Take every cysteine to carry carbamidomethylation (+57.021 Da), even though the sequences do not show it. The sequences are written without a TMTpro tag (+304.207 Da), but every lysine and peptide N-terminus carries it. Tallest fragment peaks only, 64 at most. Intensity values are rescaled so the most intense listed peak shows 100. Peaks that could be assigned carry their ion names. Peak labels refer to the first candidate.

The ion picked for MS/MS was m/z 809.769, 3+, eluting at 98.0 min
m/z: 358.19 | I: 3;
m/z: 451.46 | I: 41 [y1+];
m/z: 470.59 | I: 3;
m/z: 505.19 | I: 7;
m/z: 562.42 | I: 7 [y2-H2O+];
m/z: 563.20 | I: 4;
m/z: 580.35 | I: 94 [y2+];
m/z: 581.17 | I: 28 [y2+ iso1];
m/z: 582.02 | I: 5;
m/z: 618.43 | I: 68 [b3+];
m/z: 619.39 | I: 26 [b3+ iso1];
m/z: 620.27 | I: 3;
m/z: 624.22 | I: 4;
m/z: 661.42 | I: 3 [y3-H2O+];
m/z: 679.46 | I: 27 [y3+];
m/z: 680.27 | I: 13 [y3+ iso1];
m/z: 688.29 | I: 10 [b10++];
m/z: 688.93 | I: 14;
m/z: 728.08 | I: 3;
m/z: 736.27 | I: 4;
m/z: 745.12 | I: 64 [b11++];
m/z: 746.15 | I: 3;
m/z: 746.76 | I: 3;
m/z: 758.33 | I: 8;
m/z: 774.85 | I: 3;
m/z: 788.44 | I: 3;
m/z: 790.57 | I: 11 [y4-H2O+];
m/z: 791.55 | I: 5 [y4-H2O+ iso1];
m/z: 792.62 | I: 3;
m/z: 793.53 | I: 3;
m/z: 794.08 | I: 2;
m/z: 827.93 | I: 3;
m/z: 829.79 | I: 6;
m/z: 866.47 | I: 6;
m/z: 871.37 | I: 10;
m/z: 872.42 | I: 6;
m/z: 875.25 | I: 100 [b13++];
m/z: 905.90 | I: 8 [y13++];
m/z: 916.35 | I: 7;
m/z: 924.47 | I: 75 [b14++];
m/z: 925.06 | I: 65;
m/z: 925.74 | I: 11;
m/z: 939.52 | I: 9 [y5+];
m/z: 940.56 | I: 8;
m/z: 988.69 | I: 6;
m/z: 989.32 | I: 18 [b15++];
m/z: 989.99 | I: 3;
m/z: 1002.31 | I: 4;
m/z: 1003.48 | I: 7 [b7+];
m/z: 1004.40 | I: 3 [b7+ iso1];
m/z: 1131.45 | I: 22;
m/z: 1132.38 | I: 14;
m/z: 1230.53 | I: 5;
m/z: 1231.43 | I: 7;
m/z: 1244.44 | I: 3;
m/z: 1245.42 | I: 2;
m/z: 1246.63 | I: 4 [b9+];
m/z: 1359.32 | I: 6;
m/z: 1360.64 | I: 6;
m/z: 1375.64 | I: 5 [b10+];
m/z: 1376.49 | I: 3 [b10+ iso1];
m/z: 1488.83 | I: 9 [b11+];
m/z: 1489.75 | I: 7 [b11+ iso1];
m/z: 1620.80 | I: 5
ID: SLLPNSSQDELMEVEK (confidence 99%)
PTMs: only the fixed ones
Elemental formula: C92[13C]14H177N21[15N]4O36S
Bond coverage: 8 of 15
From protein: Serine/arginine repetitive matrix protein 2 (Srrm2, Q8BTI8)
Protein's organism: Mus musculus
Observed mass: 2426.285 Da
Residues the ladder does not order: S1-L3, P4-S7, Q8-D9, M12-E13

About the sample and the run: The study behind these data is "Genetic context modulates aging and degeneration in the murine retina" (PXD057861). organism=Mus musculus. Half retinas extracted in methanol:acetonitrile:water, protein pellets resolubilized, reduced, alkylated, trypsin digested, C18 cleaned, TMTpro 16-plex labelled with pooled carrier; nanoLC 180 min on Orbitrap Eclipse with FAIMS, SPS MS3 real-time search, positive mode. Conditions of this sample: material: retina; mixed conditions: nine mouse strains at 4, 12 and 18 months, both sexes, plus pooled carrier channel. Enzyme used for proteolysis: trypsin. Precursors were fragmented using CID; instrument: Orbitrap Eclipse. Low-resolution MS/MS; allow 0.5 m/z on fragment masses.